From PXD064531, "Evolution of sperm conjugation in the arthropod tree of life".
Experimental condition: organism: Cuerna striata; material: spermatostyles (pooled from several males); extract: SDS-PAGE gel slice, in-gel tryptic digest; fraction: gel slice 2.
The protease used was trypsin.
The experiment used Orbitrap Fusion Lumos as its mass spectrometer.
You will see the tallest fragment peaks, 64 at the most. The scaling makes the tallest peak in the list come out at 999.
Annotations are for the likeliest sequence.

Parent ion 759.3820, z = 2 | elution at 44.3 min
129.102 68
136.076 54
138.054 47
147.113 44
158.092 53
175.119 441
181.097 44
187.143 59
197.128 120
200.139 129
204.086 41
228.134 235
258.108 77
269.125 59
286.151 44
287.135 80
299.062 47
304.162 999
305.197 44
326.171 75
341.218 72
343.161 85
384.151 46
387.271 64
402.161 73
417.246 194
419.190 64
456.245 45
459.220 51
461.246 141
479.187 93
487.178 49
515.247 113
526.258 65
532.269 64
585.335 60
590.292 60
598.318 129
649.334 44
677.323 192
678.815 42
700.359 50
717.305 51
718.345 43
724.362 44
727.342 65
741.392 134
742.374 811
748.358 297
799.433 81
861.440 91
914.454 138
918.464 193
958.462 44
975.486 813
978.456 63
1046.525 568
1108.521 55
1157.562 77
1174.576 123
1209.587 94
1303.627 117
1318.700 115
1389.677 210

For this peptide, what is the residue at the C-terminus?
Arginine, symbol R.

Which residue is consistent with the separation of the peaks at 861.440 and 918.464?
They sit 57.024 apart, and that matches glycine (G) (residue mass 57.021).

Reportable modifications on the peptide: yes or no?
No.

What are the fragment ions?
175.119 y1, 461.246 y4, 590.292 y5, 677.323 y6, 748.358 y7, 861.440 y8, 918.464 y9, 975.486 y10, 1046.525 y11, 1174.576 y12, 1303.627 y13, 158.092 y1-NH3, 286.151 y2-NH3, 958.462 y10-NH3, 515.247 y11-NH3++, 1157.562 y12-NH3, 197.128 b2-H2O, 326.171 b3-H2O, 526.258 b5-NH3, 187.143 a2, 228.134 internal GGL, 258.108 internal EQ, 269.125 internal GTQ-H2O, 287.135 internal GTQ

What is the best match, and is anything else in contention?
  LTEQAGGLASEGTQR	0.99

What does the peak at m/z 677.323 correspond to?
At m/z 677.323 the ion is y6, which denotes the last 6 residues (SEGTQR), charge 1+.

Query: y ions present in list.
y1, y4, y5, y6, y7, y8, y9, y10, y11, y12 and y13.